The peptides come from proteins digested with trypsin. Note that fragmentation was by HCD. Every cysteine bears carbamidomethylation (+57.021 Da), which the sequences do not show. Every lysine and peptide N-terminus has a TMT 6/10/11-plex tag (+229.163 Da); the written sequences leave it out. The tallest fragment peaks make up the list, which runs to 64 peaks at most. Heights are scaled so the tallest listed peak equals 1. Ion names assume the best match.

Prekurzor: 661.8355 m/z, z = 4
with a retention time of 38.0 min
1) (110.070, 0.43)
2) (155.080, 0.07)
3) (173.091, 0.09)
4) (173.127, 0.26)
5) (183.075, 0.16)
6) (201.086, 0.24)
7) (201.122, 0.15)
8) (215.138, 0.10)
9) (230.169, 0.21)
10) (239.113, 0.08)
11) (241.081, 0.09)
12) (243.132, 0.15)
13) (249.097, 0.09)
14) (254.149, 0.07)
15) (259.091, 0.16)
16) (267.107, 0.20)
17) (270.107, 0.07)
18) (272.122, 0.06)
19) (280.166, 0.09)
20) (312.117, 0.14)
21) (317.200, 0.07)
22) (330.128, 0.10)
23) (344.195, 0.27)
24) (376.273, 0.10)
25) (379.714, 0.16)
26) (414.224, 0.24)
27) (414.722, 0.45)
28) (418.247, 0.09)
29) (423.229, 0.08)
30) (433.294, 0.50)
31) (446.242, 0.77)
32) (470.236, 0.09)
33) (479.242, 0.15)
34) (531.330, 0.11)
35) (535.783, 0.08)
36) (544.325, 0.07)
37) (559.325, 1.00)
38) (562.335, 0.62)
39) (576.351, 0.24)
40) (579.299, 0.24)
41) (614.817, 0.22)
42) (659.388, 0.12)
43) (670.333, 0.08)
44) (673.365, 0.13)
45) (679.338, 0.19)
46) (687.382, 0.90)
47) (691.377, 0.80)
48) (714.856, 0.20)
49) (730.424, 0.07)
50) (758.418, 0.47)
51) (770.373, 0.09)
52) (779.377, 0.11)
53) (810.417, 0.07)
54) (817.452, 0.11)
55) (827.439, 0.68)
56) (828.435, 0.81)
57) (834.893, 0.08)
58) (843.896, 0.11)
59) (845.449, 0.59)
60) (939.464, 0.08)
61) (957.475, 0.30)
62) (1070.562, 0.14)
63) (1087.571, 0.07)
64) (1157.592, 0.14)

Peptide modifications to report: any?
Negative.

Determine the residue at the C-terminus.
Lysine, K.

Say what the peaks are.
{"110.07": "H immonium", "173.09": "EA-CO internal", "173.13": "SL-CO internal", "183.08": "EA-H2O internal", "201.09": "EA internal", "201.12": "SL internal", "215.14": "EL-CO internal", "230.17": "tag ion", "239.11": "EH-CO internal", "241.08": "EE-H2O internal", "243.13": "EL internal", "249.10": "EH-H2O internal", "259.09": "EE internal", "267.11": "EH internal", "272.12": "AEA internal", "312.12": "EEA-H2O internal", "317.20": "b1", "330.13": "EEA internal", "376.27": "y1", "414.72": "y5++", "418.25": "a2", "433.29": "y2", "446.24": "b2", "470.24": "y6-H2O++", "479.24": "y6++", "531.33": "a3", "535.78": "y7++", "544.33": "y3-H2O", "559.33": "b3", "562.34": "y3", "579.30": "y8++", "614.82": "y9++", "659.39": "a4", "670.33": "y10-H2O++", "673.37": "y4-H2O", "679.34": "y10++", "687.38": "b4", "691.38": "y4", "714.86": "y11++", "730.42": "a5", "758.42": "b5", "770.37": "y12-H2O++", "779.38": "y12++", "810.42": "y5-H2O", "817.45": "a6", "827.44": "b6-H2O", "828.44": "y5", "834.89": "y13-H2O++", "843.90": "y13++", "845.45": "b6", "939.46": "y6-H2O", "957.48": "y6", "1070.56": "y7", "1087.57": "b8", "1157.59": "y8"}

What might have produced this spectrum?
SELQASLEEAEASLEHEEGK (very high)

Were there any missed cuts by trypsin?
Missed sites: 0.

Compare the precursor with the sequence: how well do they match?
The error is -5.7 ppm, given a calculated m/z of 661.8393.